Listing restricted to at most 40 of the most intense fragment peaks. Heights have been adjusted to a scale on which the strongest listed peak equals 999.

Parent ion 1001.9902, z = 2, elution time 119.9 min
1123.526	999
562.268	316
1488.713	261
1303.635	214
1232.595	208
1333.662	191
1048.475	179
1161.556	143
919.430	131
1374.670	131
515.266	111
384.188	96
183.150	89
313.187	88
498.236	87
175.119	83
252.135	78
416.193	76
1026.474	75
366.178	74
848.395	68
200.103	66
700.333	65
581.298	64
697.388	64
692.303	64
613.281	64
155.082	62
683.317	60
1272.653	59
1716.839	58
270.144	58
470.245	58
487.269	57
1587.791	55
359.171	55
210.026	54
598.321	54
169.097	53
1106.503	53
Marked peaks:
b2+	155.082
y1+	175.119
int(PFN)	359.171
b4+	416.193
a5+	487.269
b5-NH3+	498.236
b5+	515.266
b7-NH3+	683.317
y6+	692.303
y8+	848.395
y9+	919.430
y10+	1048.475
y11+	1161.556
y12+	1232.595
y13+	1303.635
y14+	1374.670
y15+	1488.713
y16+	1587.791
Candidates, best first:
1. GPFNVNAAAIEAGVAAMEDR: 99%
PTMs: none; Elemental formula: C85H135N25O29S; Share of listed intensity explained: 42%; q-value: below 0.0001; Precursor neutral mass: 2001.966 Da; Stretches of unproven order: G1-P2, F3-N4, G13-V14, A15-D19

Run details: Proteins were proteolysed with trypsin. Which instrument? Q Exactive.